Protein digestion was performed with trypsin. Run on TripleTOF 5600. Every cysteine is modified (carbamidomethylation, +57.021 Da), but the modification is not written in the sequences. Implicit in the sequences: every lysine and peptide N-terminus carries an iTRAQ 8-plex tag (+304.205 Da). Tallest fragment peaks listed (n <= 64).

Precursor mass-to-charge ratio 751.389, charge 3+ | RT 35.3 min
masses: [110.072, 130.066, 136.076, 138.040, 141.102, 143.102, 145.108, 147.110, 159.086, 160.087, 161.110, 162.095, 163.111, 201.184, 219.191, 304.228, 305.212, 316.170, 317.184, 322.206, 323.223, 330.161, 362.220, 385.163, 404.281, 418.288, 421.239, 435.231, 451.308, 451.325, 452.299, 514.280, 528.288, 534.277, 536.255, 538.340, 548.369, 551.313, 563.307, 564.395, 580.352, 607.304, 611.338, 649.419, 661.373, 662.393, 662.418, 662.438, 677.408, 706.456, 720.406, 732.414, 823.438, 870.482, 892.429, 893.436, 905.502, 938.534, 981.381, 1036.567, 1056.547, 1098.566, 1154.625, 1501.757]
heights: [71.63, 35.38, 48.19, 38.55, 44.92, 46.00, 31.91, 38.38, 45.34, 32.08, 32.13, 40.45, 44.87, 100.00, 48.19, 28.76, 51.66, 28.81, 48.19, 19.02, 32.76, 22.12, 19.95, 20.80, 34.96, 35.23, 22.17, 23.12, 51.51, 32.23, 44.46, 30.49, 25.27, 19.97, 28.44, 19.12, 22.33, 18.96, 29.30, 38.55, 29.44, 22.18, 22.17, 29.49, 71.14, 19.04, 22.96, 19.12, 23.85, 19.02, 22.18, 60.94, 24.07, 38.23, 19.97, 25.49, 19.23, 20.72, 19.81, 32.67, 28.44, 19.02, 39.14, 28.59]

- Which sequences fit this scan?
  LQDAHWVLMMQGSK (0.99)

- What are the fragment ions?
  110.072 is H immonium, 305.212 is cleaved tag, 362.220 is y4++, 418.288 is b1, 435.231 is b5++, 451.325 is y1, 528.288 is b6++, 538.340 is y2, 661.373 is b3, 732.414 is b4, 892.429 is b13-H2O++, 1098.566 is y7, 1154.625 is b7

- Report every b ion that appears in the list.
  b1, b3, b4, b5, b6 and b7.